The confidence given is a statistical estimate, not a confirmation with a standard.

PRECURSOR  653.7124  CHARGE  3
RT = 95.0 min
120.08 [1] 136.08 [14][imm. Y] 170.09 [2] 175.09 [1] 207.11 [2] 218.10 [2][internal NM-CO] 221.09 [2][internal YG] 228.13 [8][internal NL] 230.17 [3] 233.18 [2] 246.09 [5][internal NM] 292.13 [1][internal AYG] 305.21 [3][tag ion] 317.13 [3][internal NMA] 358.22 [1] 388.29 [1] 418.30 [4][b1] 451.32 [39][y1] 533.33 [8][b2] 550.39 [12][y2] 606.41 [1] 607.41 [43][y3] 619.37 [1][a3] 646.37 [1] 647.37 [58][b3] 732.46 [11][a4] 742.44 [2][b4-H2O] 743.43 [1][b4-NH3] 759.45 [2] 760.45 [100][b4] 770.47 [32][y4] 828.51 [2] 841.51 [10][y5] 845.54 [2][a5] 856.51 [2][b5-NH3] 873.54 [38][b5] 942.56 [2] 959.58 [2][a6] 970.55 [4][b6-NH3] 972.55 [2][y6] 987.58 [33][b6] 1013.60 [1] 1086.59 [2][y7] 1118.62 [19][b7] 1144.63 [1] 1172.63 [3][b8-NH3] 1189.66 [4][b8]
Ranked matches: {"(tmtpro)-LDNLLNMAYGVK(tmtpro)": "99%"}
Modified residues: a TMTpro tag on the N-terminus and a TMTpro tag on K12
Matched intensity: 95%
Cleavages seen: 11 of 11
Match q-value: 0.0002
Order not shown by the fragments: none

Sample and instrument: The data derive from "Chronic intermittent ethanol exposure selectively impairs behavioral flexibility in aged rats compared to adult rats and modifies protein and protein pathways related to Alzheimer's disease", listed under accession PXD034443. The sample derives from Rattus norvegicus. The sample: material: hippocampus; time: aged (70 weeks old at start); tmt mix: ethanol gavage and water gavage rats; fraction: 22. The proteins underwent trypsin digestion. Instrument = Q Exactive HF.